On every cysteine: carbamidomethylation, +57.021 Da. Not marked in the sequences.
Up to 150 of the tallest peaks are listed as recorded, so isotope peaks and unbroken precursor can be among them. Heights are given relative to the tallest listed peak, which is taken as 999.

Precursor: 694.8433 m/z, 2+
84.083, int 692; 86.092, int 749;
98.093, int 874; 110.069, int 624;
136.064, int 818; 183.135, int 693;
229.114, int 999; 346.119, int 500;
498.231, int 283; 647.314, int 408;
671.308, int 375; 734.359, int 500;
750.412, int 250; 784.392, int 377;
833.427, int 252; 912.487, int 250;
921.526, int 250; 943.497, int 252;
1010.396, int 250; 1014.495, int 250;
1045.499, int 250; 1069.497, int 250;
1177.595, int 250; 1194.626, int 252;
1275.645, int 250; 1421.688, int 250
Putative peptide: LDETPVSEEELK
How sure: 0.90
Other candidates: none found
Cleavages seen: 4 of 11
Protein's organism: Bacillus subtilis
Fragment ions: 647.314 (y5) | 734.359 (y6) | 833.427 (y7) | 229.114 (b2) | 1014.495 (y9-NH3)

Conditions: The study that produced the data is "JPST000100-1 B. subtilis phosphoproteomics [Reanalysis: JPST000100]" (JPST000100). Organism(s): Bacillus subtilis. Experimental condition: extract: phosphopeptide enrichment. Digested with trypsin. The data come from TripleTOF 5600.